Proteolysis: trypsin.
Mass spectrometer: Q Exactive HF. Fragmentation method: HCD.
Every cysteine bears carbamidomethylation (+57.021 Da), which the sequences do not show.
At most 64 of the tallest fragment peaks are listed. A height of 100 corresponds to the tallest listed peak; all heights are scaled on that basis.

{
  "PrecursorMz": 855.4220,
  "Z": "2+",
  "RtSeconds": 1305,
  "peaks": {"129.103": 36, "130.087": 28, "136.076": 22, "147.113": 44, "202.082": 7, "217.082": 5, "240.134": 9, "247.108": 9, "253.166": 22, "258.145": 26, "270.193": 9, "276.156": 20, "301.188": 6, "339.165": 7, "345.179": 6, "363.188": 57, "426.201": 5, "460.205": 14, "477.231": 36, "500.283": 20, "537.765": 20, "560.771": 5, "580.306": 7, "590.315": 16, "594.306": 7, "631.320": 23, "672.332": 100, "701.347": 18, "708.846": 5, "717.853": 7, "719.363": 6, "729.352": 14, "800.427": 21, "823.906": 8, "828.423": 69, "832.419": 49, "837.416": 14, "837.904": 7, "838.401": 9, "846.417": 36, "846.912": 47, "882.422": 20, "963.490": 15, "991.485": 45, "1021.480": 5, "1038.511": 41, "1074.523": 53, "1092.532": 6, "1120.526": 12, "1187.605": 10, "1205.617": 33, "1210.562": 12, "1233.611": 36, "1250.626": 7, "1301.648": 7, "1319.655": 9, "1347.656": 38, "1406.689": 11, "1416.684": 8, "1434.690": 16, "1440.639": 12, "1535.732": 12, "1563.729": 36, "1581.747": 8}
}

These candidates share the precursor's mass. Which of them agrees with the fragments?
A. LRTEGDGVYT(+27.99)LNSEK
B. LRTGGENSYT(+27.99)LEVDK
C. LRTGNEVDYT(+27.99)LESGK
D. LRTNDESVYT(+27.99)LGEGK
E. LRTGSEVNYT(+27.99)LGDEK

LRTEGDGVYT(+27.99)LNSEK, candidate A.

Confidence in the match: 90%
Peak identities:
129.103  y1-H2O
130.087  y1-NH3
136.076  imm. Y
147.113  y1
202.082  internal NS
217.082  internal SE
253.166  b2-NH3
258.145  y2-H2O
270.193  b2
276.156  y2
345.179  y3-H2O
363.188  y3
460.205  y4-NH3
477.231  y4
500.283  b4
560.771  b10^2
590.315  y5
672.332  b6
701.347  y6-H2O
708.846  b13-H2O^2
717.853  b13^2
719.363  y6
729.352  b7
800.427  a8
828.423  b8
846.417  parent-H2O^2
846.912  parent-NH3^2
882.422  y7
963.490  a9
991.485  b9
1021.480  y9-NH3
1038.511  y9
1092.532  a10
1120.526  b10
1205.617  a11
1210.562  y11
1233.611  b11
1319.655  a12
1347.656  b12
1406.689  a13
1416.684  b13-H2O
1434.690  b13
1440.639  y13
1535.732  a14
1563.729  b14